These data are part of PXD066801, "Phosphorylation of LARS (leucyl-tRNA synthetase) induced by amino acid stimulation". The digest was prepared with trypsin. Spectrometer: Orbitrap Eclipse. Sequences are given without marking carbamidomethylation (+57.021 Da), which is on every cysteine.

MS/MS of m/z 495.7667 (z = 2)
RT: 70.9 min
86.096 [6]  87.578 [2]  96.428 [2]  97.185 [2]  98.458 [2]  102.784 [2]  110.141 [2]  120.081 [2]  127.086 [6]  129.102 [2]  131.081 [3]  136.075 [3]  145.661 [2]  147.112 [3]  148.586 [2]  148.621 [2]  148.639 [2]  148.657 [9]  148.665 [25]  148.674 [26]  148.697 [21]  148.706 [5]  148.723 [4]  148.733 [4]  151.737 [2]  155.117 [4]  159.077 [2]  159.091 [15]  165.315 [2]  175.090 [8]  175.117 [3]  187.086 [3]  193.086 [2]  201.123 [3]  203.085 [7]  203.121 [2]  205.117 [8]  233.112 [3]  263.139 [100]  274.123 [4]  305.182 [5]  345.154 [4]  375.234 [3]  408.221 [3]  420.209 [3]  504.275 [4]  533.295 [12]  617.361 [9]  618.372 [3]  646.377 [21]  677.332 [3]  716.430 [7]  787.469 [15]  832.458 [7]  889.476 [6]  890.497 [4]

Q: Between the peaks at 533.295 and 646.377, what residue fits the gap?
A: Between the peaks lies a gap of 113.082, matching leucine or isoleucine (L/I), for which the residue mass is 113.084.

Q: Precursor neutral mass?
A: 989.519 Da = 2 × (m/z − 1.00728).

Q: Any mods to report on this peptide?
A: Modifications to report: none.

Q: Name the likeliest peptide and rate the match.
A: TGWLLDGTK
Estimated probability: 0.99
Close rivals: n/a

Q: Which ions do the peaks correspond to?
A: 147.112 (y1), 305.182 (y3), 420.209 (y4), 533.295 (y5), 646.377 (y6), 832.458 (y7), 889.476 (y8), 159.077 (b2), 345.154 (b3), 129.102 (y1-18), 408.221 (y7-17^2+), 131.081 (a2), 86.096 (imm. L/I), 159.091 (imm. W)